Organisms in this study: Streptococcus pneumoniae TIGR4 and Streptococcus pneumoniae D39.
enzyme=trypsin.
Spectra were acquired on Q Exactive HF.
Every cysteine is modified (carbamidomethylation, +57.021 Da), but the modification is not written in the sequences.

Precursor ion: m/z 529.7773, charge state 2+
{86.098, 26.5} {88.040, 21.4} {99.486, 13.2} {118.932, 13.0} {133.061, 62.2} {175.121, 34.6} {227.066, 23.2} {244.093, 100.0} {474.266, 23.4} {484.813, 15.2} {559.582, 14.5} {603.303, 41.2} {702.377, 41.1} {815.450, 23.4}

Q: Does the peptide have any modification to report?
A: Modifications to report: none.

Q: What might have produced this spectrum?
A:
#1 DQLVEEAVR (prob. 0.99)

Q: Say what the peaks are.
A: 86.098 -> immonium L/I, 88.040 -> a_1, 175.121 -> y_1, 227.066 -> b_2-NH3, 244.093 -> b_2, 474.266 -> y_4, 603.303 -> y_5, 702.377 -> y_6, 815.450 -> y_7

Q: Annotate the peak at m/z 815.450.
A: The ion at m/z 815.450 is y_7, corresponding to the last 7 residues (LVEEAVR), charge 1+.

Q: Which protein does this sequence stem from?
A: Galactose-1-phosphate uridylyltransferase 2 (galT2, Q97NZ7, Streptococcus pneumoniae), residues 52 to 60.

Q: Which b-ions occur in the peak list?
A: b2.

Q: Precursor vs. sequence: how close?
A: The theoretical m/z is 529.7775, which gives an error of -0.3 ppm.